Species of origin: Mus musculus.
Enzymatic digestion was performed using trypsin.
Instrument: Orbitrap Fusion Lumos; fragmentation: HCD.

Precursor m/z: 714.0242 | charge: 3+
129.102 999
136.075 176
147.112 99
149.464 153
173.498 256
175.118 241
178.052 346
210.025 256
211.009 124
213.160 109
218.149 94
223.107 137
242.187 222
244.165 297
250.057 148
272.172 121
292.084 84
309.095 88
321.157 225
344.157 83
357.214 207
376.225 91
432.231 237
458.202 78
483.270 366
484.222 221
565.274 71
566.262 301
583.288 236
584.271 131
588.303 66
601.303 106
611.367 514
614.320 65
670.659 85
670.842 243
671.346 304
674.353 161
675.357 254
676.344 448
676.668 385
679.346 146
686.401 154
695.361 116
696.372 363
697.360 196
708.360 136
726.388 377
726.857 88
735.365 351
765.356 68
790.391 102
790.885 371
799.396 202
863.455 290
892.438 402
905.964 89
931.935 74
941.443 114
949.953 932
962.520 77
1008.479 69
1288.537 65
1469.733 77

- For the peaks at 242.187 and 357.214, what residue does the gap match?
  Observed difference: 115.027. Matching residue: aspartate (D). Residue mass: 115.027.

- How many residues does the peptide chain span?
  Length: 18 residues.

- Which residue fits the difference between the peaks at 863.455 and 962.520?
  The match is valine (V): gap 99.065, residue mass 99.068.

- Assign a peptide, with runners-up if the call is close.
  LKDWQEGGYTVHDKPNPR
Estimated confidence: 0.99

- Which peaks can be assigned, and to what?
  136.075 (Y immonium); 175.118 (y1); 242.187 (b2); 272.172 (y2); 357.214 (b3); 432.231 (y7++); 483.270 (y4); 611.367 (y5); 670.842 (y12++); 671.346 (b5); 708.360 (precursor-NH3+++); 726.388 (y6); 726.857 (y13-NH3++); 735.365 (y13++); 765.356 (b13++); 790.391 (y14-H2O++); 790.885 (y14-NH3++); 799.396 (y14++); 863.455 (y7); 892.438 (y15++); 941.443 (y16-NH3++); 949.953 (y16++); 962.520 (y8); 1469.733 (y13)

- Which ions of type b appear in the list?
  b2, b3, b5 and b13.

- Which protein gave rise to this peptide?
  Long-chain-fatty-acid--CoA ligase 4 (Acsl4, Q9QUJ7), residues 499 to 516.

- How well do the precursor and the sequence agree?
  Calculated m/z: 714.0239; error: +0.5 ppm.